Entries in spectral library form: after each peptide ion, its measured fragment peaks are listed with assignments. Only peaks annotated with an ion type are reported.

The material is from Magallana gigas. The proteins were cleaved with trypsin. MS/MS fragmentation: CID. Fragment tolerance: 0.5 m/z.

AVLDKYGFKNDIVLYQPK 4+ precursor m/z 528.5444
244.1 5 y2
324.9 12 y5++
374.4 17 b7++ or y6++
455.7 9 y11+++ or b12+++
535.3 7 y4
536.4 2 y4 isotope
626.6 18 b11++
648.2 82 y16+++ or y5
683.1 100 y11++ or b12++
732.7 60 b13++
747.5 12 y6 or b7
842.5 5 y7-H2O
Conf.: near certain, 99%

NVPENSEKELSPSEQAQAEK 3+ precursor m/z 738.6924
494.4 14 y9++
538.0 3 y10++
614.4 8 b11++
667.9 40 y18+++
674.4 5 y6
675.5 2 y6 isotope
870.6 2 b16++
934.7 4 b17++
987.4 9 y9
988.4 2 y9 isotope
992.0 7 y18-H2O++
1001.2 100 y18++
1034.6 4 b19++
1074.5 3 y10
1140.5 2 b10
1227.4 5 b11
1228.4 2 b11 isotope
Conf.: near certain, 99%

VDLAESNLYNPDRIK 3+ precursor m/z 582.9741
215.1 4 b2
381.1 7 b4-H2O
511.8 9 y13+++
567.1 4 y9++
610.6 16 y10++
674.9 45 y11++
710.6 54 y12++
767.1 100 y13++
824.7 24 y14++
Conf.: near certain, 99%

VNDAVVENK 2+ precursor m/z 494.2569
197.2 8 b2-NH3
214.1 21 b2
244.2 8 y2-NH3
261.2 53 y2
301.1 10 a3
329.3 35 b3
383.3 19 b4-NH3
390.3 38 y3
400.2 35 b4
444.7 9 y8++
482.2 36 b5-NH3
581.3 17 b6-NH3
588.4 56 y5
589.4 11 y5 isotope
598.3 19 b6
659.5 35 y6
710.4 7 b7-NH3
774.5 100 y7
775.4 7 y7 isotope
888.5 16 y8
Conf.: near certain, 99%

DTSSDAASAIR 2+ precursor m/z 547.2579
175.2 13 y1
189.2 5 a2
217.2 13 b2
286.1 9 b3-H2O
288.3 23 y2
359.4 25 y3
373.2 6 b4-H2O
391.1 5 b4
439.4 14 y9++
446.4 61 y4
488.2 6 b5-H2O
489.8 5 y10++
506.2 14 b5
507.2 5 b5 isotope
517.5 45 y5
538.3 100 p-H2O++
559.2 11 b6-H2O
577.3 20 b6
588.5 32 y6
630.4 14 b7-H2O
648.3 32 b7
703.4 28 y7
717.3 10 b8-H2O
735.3 16 b8
788.3 8 b9-H2O
790.5 28 y8
806.3 15 b9
877.5 70 y9
878.5 7 y9 isotope
901.5 12 b10-H2O
Conf.: near certain, 99%

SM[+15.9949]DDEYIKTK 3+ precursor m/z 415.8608
136.1 3 imm Y
235.2 6 b2
326.9 15 y5++
376.4 4 y3
382.4 16 y6-H2O++
391.4 9 y6++
506.4 100 y8++
580.0 13 y9++
594.2 6 b5
Conf.: near certain, 99%